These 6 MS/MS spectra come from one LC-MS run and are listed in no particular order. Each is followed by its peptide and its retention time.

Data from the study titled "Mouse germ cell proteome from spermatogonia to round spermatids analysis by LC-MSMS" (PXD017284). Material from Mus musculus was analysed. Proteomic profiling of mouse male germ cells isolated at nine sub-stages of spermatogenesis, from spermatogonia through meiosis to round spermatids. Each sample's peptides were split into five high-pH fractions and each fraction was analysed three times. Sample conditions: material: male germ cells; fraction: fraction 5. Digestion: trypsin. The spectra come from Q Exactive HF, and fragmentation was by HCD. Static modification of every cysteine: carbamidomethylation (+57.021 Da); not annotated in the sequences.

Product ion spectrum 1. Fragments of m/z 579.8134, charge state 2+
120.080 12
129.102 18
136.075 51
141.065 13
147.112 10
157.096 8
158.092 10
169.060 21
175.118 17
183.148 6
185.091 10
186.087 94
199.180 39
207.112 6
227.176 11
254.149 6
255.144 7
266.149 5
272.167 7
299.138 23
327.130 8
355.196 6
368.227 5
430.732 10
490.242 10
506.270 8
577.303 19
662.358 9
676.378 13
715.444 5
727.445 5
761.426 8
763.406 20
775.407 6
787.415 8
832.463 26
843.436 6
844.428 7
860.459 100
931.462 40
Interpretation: ANIPSVAFSPR
Match confidence: 0.99
Assigned peaks:
imm(F)	120.080
internal PS-CO	157.096
a2	158.092
b2-NH3	169.060
y1	175.118
internal PS	185.091
b2	186.087
y2-NH3	255.144
y2	272.167
internal PSVA	355.196
y8++	430.732
y4	506.270
y5	577.303
y6	676.378
y7	763.406
y8-NH3	843.436
y8	860.459
tR = 52.1 min

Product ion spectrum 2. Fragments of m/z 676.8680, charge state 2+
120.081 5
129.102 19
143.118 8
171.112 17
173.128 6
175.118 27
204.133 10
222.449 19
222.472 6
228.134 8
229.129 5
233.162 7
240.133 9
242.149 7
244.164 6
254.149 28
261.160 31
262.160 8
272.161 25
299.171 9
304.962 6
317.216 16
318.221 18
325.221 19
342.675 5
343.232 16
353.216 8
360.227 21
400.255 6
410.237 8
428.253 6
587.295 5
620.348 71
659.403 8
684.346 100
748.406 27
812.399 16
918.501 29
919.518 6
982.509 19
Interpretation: IGTVGLQPPAM[Oxidation]PR
Match confidence: 0.99
Assigned peaks:
a2	143.118
b2	171.112
y1	175.118
internal LQ	242.149
a3	244.164
b3-H2O	254.149
b3	272.161
internal GLQ	299.171
y6++	342.675
b4-H2O	353.216
a5	400.255
b5-H2O	410.237
b5	428.253
y5	587.295
y6-CH4SO	620.348
y6	684.346
y7-CH4SO	748.406
y7	812.399
y9	982.509
tR = 42.7 min

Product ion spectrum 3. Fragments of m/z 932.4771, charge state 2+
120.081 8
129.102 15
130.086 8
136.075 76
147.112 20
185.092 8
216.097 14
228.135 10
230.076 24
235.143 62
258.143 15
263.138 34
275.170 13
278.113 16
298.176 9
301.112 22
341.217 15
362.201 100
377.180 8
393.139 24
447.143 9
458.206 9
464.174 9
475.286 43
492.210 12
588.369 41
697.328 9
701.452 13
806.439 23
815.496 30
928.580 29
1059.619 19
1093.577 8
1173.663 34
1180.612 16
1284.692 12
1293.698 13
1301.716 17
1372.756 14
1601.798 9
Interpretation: VYNDAQNMLNILISQK
Match confidence: 0.99
Assigned peaks:
y1-H2O	129.102
y1-NH3	130.086
imm(Y)	136.075
y1	147.112
internal SQ	216.097
internal LN	228.135
internal ND	230.076
a2	235.143
y2-NH3	258.143
b2	263.138
y2	275.170
internal YN	278.113
internal NDA	301.112
internal LNI	341.217
y3	362.201
b3	377.180
internal YND	393.139
internal YNDA	464.174
y4	475.286
b4	492.210
y5	588.369
y6	701.452
y7	815.496
y8	928.580
y9	1059.619
y10	1173.663
y11-NH3	1284.692
y11	1301.716
y12	1372.756
tR = 81.5 min

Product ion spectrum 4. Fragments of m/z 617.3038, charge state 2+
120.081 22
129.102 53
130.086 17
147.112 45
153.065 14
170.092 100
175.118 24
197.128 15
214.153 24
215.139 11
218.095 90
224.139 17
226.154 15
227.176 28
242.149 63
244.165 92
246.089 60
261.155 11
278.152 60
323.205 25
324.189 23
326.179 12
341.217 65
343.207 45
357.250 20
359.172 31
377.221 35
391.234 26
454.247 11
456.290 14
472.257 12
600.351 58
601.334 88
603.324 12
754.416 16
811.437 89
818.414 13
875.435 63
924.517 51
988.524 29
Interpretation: NMLGSQM[Oxidation]LPAR
Match confidence: 0.99
Assigned peaks:
y1	175.118
a2	218.095
b2	246.089
y3-NH3	326.179
y3	343.207
b3	359.172
y4	456.290
y5	603.324
y7-CH4SO	754.416
y8-CH4SO	811.437
y7	818.414
y8	875.435
y9-CH4SO	924.517
y9	988.524
tR = 40.0 min

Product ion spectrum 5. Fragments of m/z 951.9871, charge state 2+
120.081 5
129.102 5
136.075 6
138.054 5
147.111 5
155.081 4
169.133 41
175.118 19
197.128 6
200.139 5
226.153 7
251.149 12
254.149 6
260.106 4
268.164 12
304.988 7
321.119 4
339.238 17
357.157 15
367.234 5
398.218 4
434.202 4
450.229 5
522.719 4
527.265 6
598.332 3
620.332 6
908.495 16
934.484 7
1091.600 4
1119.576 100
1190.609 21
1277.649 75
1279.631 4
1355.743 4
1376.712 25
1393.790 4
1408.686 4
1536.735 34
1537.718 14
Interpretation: LGPVCVSAPASMLAVTSSR
Match confidence: 0.99
Assigned peaks:
internal GP	155.081
internal PV-CO	169.133
y1	175.118
internal PV	197.128
internal GPV	254.149
internal VC	260.106
b3	268.164
a4	339.238
internal PVC	357.157
b4	367.234
y4	450.229
b5	527.265
y6	620.332
b10-H2O	934.484
y11	1119.576
y12	1190.609
y13	1277.649
y14	1376.712
y15	1536.735
tR = 73.7 min

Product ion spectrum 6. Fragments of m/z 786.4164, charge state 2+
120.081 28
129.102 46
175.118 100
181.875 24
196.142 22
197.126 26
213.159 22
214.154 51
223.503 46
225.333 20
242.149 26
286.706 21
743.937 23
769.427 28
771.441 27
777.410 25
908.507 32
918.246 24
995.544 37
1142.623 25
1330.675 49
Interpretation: QLSTFSHQLLQNR
Match confidence: 0.99
Assigned peaks:
imm(F)	120.081
y1	175.118
a2	214.154
b2	242.149
y6	771.441
p-H2O++	777.410
y7	908.507
y8	995.544
y9	1142.623
y11	1330.675
tR = 47.7 min